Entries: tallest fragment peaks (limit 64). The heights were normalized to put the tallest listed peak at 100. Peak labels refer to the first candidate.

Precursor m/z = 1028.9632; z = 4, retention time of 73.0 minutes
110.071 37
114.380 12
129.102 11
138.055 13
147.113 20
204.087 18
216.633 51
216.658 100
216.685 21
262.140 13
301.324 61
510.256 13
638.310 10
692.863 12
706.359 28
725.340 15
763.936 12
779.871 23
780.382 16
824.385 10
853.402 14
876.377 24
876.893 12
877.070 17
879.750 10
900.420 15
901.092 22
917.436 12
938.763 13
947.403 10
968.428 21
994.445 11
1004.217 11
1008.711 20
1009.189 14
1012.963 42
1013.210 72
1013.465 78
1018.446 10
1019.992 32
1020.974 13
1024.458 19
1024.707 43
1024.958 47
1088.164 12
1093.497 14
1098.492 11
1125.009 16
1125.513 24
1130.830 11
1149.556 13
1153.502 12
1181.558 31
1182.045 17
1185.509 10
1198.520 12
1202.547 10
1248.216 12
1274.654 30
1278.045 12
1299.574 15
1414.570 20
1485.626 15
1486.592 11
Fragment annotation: 147.113 [y1 +K], 262.140 [y2 +D], 510.256 [y4 +TF], 638.310 [y6 +GA], 725.340 [y7 +S], 853.402 [y8 +Q], 968.428 [y9 +D], 1198.520 [y11 +TE], 1299.574 [y12 +T], 1414.570 [y13 +D], 1485.626 [y14 +A], 876.377 [y16++ +HE], 1278.045 [y22++], 1274.654 [b12], 706.359 [b13++ +H], 779.871 [b14++ +M[Oxidation]], 1125.009 [b19++], 1181.558 [b20++ +I], 900.420 [b23+++ +HEA], 938.763 [b24+++ +D], 129.102 [y1-H2O], 1012.963 [precursor-CH4SO++++], 1024.458 [precursor-H2O++++], 1024.707 [precursor-NH3++++], 110.071 [imm H], 1013.210 [precursor-CH4SO++++ isotope], 1013.465 [precursor-CH4SO++++ 2nd isotope], 1024.958 [precursor-NH3++++ isotope], 1125.513 [b19++ isotope]
Assignment: TGTLTQNRMTVAHM[Oxidation]WFDNQIHEADTTEDQSGATFDK
Est. probability: 90%
Modified residues: oxidation on M14; Formula: C173H262N50O63S2; Theoretical neutral mass: 4111.8276 Da; Precursor error: -1.0 ppm; Explained intensity: 53%; Bond coverage: 16 of 35; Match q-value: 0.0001; Taxon: Mus musculus; Residues the ladder does not order: T1-A12, W15-Q19, H21-E22, T26-E27, G31-A32, T33-F34

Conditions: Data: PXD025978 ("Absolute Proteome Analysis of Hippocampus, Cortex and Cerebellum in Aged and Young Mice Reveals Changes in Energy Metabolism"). Biological source: Mus musculus. Enzyme: trypsin. MS2 spectra: HCD, acquired on Q Exactive HF.